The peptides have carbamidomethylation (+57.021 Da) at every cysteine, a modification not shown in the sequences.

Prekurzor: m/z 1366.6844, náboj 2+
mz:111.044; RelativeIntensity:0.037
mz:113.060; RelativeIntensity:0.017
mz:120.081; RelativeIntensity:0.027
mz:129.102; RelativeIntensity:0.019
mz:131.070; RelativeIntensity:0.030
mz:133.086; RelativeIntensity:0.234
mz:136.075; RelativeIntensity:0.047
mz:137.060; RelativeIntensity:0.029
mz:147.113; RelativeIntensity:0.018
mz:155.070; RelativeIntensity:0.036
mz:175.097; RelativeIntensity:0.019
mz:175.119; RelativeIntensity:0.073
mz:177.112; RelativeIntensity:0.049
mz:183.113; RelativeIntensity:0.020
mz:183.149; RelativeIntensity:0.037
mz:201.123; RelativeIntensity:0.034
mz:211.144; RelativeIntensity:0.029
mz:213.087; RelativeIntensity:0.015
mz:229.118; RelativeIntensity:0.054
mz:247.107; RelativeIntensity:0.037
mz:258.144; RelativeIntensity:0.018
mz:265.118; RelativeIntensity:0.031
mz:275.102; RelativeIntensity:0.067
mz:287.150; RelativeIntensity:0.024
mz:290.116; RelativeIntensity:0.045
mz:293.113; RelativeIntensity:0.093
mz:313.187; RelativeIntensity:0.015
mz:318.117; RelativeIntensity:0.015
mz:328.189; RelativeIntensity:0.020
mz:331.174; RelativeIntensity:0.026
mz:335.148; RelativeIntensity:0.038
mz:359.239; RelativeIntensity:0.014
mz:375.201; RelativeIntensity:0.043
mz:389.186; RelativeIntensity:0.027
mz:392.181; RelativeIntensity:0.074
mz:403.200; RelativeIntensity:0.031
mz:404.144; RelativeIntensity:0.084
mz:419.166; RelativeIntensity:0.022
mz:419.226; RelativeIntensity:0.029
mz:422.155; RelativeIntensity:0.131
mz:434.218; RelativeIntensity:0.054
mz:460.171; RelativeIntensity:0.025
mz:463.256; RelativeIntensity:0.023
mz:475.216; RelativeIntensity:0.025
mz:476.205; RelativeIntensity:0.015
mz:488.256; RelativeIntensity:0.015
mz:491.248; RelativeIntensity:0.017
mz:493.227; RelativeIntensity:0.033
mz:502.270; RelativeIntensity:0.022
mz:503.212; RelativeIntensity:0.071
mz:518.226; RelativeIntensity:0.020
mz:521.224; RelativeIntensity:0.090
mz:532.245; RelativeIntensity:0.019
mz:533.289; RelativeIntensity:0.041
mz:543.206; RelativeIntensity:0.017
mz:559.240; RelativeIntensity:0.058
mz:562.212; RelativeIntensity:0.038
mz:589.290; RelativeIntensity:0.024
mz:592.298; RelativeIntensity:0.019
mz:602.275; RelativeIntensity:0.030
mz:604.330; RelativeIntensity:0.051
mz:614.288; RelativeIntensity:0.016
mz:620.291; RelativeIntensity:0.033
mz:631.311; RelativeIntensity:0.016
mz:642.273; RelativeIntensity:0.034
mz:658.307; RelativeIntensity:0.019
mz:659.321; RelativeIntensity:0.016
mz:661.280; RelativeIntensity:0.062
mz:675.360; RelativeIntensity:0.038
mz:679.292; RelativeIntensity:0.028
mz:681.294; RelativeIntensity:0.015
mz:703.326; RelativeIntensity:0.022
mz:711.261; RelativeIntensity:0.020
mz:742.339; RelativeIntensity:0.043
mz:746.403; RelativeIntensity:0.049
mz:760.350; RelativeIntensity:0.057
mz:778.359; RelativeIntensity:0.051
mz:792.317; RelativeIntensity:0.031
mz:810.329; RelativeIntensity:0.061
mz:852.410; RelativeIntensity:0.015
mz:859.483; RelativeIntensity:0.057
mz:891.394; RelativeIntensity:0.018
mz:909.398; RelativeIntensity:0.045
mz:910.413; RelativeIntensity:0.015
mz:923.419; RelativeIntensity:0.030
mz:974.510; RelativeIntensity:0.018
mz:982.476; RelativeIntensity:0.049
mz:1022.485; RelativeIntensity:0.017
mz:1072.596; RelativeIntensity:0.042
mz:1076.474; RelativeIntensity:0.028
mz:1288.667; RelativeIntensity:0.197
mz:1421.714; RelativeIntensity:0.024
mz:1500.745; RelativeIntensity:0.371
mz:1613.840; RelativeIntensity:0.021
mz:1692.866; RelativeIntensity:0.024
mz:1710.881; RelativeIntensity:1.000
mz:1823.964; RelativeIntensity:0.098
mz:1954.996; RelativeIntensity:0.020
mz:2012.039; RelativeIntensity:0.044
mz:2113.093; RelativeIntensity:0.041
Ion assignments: 175.119 = y1 +R, 335.148 = y2 +C, 434.218 = y3 +V, 533.289 = y4 +V, 604.330 = y5 +A, 675.360 = y6 +A, 746.403 = y7 +A, 859.483 = y8 +I, 1072.596 = y10 +NV, 1288.667 = y12 +SE, 1500.745 = y14 +PD, 1613.840 = y15 +I, 1710.881 = y16 +P, 1823.964 = y17 +I, 1954.996 = y18 +M, 2012.039 = y19 +G, 2113.093 = y20 +T, 293.113 = b2 +EY, 422.155 = b3 +E, 521.224 = b4 +V, 620.291 = b5 +V, 778.359 = b7 +TG, 909.398 = b8 +M, 1022.485 = b9 +I, 1692.866 = y16-H2O, 275.102 = b2-H2O, 404.144 = b3-H2O, 503.212 = b4-H2O, 602.275 = b5-H2O, 703.326 = b6-H2O, 760.350 = b7-H2O, 891.394 = b8-H2O, 265.118 = a2, 493.227 = a4, 592.298 = a5, 183.113 = VT-H2O internal, 183.149 = IP-CO internal, 201.123 = VT internal, 211.144 = IP internal, 213.087 = PD internal, 229.118 = EV internal, 258.144 = VTG internal, 290.116 = TGM internal, 313.187 = AAAV internal, 328.189 = EVV internal, 389.186 = VTGM internal, 392.181 = YEV internal, 403.200 = TGMI internal, 491.248 = YEVV internal, 543.206 = PDSEN internal, 642.273 = PDSENV internal, 136.075 = imm Y
Best candidate: EYEVVTGMIPIPDSENVIAAAVVCR
Match confidence: 99%
Modifications: only the fixed ones; Molecular formula: C119H194N30O39S2; Share of listed intensity explained: 71%; Bond coverage: 20 of 24; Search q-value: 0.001; Protein: SFRICE_041089 (LOC118274794, A0A2H1VQZ2); Species: Spodoptera frugiperda; Measured neutral mass: 2731.354 Da

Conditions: Species listed for the study: Spodoptera frugiperda and Trichoplusia ni. The enzyme used for digestion was trypsin. Fragments with a clear isotope pattern were recalculated as singly charged ions.